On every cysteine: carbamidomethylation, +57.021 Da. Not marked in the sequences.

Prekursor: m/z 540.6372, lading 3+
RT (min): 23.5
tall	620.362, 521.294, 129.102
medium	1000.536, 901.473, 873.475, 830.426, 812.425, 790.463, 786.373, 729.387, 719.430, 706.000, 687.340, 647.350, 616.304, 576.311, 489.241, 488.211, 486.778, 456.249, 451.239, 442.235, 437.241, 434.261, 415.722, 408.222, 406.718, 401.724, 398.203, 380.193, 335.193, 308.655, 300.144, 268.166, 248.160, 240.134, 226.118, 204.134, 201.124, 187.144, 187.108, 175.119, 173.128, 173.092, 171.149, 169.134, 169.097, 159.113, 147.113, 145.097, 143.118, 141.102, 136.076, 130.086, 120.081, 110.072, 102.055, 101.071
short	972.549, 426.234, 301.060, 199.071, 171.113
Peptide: KSREDLTAVVSVSTK (confident, 99%)
Elemental formula: C68H122N20O25; Calculated monoisotopic mass: 1618.8890 Da; Precursor error: +0.5 ppm; Explained intensity: 62%; Cleavages seen: 10 of 14; Protein: Tight junction protein 2 (TJP2, Q9UDY2); Taxon: Homo sapiens; Measured neutral mass: 1618.890 Da; Order not shown by the fragments: K1-D5
Peak labels: imm E 102.055; y1-H2O 129.102; y1-NH3 130.086; int AV-CO 143.118; int TA-CO 145.097; y1 147.113; int VS-CO 159.113; int VS-H2O 169.097; int AV 171.113; int TA 173.092; int VS 187.108; y2 248.160; b5-NH3++ 300.144; b5++ 308.655; y3 335.193; b7-H2O++ 406.718; b7++ 415.722; y4 434.261; b8-H2O++ 442.235; b8++ 451.239; int SRED 488.211; y5 521.294; b5 616.304; y6 620.362; y7 719.430; b6 729.387; y8 790.463; b7-H2O 812.425; b7 830.426; a8 873.475; b8 901.473; a9 972.549; b9 1000.536

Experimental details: The analysed material came from Homo sapiens. Conditions of this sample: strain: primary human umbilical vein endothelial cells (HUVEC); material: cells; extract: nuclear protein fraction; treatment: untreated control; method: Q Exactive, data-dependent label-free. The protease used was trypsin. The experiment used HCD for fragmentation.